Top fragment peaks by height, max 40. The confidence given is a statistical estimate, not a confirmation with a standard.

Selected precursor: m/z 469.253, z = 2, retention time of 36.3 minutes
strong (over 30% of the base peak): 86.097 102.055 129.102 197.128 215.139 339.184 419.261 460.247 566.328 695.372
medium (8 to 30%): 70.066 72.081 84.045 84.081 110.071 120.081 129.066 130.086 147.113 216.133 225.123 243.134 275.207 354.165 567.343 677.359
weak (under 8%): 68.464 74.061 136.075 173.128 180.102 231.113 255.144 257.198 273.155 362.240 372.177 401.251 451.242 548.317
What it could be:
- EIEFGSKK 99%
PTMs: none; Elemental formula: C42H68N10O14; Calculated monoisotopic mass: 936.4916 Da; Intensity explained: 83%; Backbone bonds with an ion: 6 of 7
Interpreted peaks:
- imm. E-H2O, 84.05
- imm. K-NH3, 84.08
- imm. L/I, 86.10
- a1, 102.06
- imm. F, 120.08
- y1-H2O, 129.10
- y1-NH3, 130.09
- y1, 147.11
- a2, 215.14
- int(SK), 216.13
- b2-H2O, 225.12
- b2, 243.13
- int(GSK-H2O), 255.14
- y2-H2O, 257.20
- int(GSK), 273.16
- y2, 275.21
- y6-H2O^2, 339.18
- b3-H2O, 354.17
- y3, 362.24
- b3, 372.18
- y4-H2O, 401.25
- y4, 419.26
- precursor-H2O^2, 460.25
- y5-H2O, 548.32
- y5, 566.33
- y6-H2O, 677.36
- y6, 695.37

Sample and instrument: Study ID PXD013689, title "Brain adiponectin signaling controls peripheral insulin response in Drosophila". The sample was taken from Drosophila melanogaster. The sample: material: whole larvae lysate; extract: anti-Myc immunoprecipitation. Digestion was done with trypsin. The data come from Q Exactive.